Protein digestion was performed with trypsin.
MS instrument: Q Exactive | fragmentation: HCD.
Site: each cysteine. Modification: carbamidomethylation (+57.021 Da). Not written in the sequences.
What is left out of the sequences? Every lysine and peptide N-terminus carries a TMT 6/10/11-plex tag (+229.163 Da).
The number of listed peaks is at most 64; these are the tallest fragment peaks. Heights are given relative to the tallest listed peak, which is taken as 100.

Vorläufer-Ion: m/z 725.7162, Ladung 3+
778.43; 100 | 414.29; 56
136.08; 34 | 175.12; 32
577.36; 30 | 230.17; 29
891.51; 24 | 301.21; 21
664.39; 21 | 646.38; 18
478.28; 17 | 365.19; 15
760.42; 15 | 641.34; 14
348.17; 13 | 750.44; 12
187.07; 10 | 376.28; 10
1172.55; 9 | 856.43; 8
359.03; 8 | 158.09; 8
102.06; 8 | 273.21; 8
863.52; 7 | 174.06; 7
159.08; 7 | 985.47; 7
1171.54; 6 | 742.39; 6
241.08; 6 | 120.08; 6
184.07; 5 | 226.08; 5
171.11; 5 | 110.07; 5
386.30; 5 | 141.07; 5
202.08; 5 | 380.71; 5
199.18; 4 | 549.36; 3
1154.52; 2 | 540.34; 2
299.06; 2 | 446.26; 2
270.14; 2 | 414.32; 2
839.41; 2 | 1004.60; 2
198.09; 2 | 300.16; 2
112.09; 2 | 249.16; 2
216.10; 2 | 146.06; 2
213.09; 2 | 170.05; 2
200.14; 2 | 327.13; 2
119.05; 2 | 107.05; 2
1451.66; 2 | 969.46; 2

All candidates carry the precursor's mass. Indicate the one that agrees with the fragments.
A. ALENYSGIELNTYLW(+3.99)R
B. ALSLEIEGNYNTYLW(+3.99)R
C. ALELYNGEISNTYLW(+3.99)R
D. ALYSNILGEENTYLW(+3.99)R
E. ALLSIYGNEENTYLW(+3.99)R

Option D.

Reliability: good
Peak annotations: b5 at 778.43 | b2 at 414.29 | imm Y at 136.08 | y1 at 175.12 | b3 at 577.36 | tag ion at 230.17 | b6 at 891.51 | b1 at 301.21 | b4 at 664.39 | b4-H2O at 646.38 | y3 at 478.28 | y2 at 365.19 | b5-H2O at 760.42 | y4 at 641.34 | y2-NH3 at 348.17 | a5 at 750.44 | int. GE at 187.07 | y9 isotope at 1172.55 | y6 at 856.43 | y1-NH3 at 158.09 | imm E at 102.06 | a1 at 273.21 | a6 at 863.52 | int. GE-CO at 159.08 | y7 at 985.47 | y9 at 1171.54 | y5 at 742.39 | int. SN-H2O at 184.07 | int. LG at 171.11 | a2 at 386.30 | int. SN at 202.08 | a3 at 549.36 | y9-NH3 at 1154.52 | y6-NH3 at 839.41 | b7 at 1004.60 | int. NT-H2O at 198.09 | int. LGE at 300.16 | imm R-NH3 at 112.09 | int. NT at 216.10